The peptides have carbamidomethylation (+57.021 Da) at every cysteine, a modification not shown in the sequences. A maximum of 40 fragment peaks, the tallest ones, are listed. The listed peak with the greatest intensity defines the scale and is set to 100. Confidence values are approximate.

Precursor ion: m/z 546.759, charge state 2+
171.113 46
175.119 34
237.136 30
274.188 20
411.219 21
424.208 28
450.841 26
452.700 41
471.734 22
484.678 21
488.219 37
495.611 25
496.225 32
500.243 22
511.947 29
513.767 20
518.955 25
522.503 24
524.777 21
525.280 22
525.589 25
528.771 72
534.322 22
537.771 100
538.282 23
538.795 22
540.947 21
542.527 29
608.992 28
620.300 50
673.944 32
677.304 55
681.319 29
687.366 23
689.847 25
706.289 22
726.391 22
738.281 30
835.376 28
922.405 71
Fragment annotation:
- 175.119: y1 +R
- 274.188: y2 +V
- 677.304: y6
- 835.376: y8 +GT
- 922.405: y9 +S
- 171.113: b2 +VA
- 500.243: y5-NH3
- 452.700: y9-H2O²⁺
- 488.219: y10-H2O²⁺
What it could be:
  VASGTCAGDVR (confident)
Calculated monoisotopic mass: 1091.5030 Da; Share of listed intensity explained: 28%; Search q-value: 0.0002; Protein: WD domain, G-beta repeat-containing protein (TGME49_312260, A0A125YNP4); Protein positions: 600-610; Order not shown by the fragments: V1-A2, G4-T5, C6-D9

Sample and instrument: This sample is of Toxoplasma gondii ME49 origin. Conditions of this sample: extract: streptavidin enrichment of biotinylated proteins, in-gel tryptic digest. Cleaved with trypsin.